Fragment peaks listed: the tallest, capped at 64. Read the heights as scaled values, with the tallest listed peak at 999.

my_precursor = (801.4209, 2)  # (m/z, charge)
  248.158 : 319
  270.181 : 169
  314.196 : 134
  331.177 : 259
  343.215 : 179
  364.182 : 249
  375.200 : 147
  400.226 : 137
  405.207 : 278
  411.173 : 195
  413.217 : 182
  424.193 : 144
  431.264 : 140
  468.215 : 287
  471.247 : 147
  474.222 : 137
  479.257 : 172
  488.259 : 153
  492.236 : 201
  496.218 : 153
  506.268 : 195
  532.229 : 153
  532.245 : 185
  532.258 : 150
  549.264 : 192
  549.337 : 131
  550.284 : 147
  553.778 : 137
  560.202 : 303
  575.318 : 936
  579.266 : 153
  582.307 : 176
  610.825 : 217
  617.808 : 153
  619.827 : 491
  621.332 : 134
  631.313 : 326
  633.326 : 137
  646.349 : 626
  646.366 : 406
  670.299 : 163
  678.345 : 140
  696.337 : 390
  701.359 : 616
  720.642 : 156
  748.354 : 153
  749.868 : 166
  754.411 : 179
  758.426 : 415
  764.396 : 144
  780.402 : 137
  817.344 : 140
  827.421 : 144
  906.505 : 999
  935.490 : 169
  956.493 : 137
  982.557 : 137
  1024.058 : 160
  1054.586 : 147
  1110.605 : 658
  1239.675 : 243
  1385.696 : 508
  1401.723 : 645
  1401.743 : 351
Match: SLYQGFFLAPMVTK, 99%
Modified residues: none; Explained intensity: 43%; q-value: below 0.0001; Precursor neutral mass: 1600.827 Da
Ions assigned: y2 (248.158), b3 (364.182), internal LAPM (413.217), b4 (492.236), internal YQGF (496.218), b5-NH3 (532.245), b5 (549.264), y5 (575.318), y11-H2O++ (610.825), y11++ (619.827), y6 (646.366), b6 (696.337), y12++ (701.359), y8 (906.505), b8 (956.493), y10 (1110.605), y12 (1401.723)

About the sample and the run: The proteins had been digested by trypsin.